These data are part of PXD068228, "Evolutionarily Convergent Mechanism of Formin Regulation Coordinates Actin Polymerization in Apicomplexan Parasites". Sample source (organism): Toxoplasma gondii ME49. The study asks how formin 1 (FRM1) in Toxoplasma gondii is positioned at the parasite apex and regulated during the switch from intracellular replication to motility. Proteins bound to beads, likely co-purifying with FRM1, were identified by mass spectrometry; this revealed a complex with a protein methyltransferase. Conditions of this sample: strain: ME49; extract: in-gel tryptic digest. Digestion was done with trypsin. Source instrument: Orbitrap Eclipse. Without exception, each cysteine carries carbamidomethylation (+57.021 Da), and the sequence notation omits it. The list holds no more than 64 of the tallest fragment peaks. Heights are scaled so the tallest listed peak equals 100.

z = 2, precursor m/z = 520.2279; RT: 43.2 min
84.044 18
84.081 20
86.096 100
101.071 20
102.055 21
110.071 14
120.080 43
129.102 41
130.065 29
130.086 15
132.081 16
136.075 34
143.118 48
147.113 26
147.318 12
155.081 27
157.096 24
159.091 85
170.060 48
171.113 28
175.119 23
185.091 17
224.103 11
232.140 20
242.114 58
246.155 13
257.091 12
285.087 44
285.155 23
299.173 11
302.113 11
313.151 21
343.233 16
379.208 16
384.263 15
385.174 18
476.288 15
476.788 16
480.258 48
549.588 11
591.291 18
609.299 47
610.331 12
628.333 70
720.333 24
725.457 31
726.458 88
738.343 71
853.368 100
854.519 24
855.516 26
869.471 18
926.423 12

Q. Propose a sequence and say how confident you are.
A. WDEETFGR, high

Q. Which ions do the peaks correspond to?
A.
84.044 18 imm. E-H2O
84.081 20 none
86.096 100 none
101.071 20 none
102.055 21 imm. E
110.071 14 none
120.080 43 imm. F
129.102 41 none
130.065 29 none
130.086 15 none
132.081 16 none
136.075 34 none
143.118 48 none
147.113 26 none
147.318 12 none
155.081 27 none
157.096 24 none
159.091 85 imm. W
170.060 48 none
171.113 28 none
175.119 23 y1+
185.091 17 none
224.103 11 none
232.140 20 y2+
242.114 58 none
246.155 13 none
257.091 12 none
285.087 44 none
285.155 23 none
299.173 11 none
302.113 11 b2+
313.151 21 none
343.233 16 none
379.208 16 y3+
384.263 15 none
385.174 18 none
476.288 15 none
476.788 16 none
480.258 48 y4+
549.588 11 none
591.291 18 y5-H2O+
609.299 47 y5+
610.331 12 none
628.333 70 none
720.333 24 y6-H2O+
725.457 31 none
726.458 88 none
738.343 71 y6+
853.368 100 y7+
854.519 24 none
855.516 26 none
869.471 18 none
926.423 12 none

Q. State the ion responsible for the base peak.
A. The peak at m/z 853.368 is assigned to y7+, which represents the last 7 residues (DEETFGR), charge 1+.

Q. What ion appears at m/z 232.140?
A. The peak at m/z 232.140 is assigned to y2+, which represents the last 2 residues (GR), charge 1+.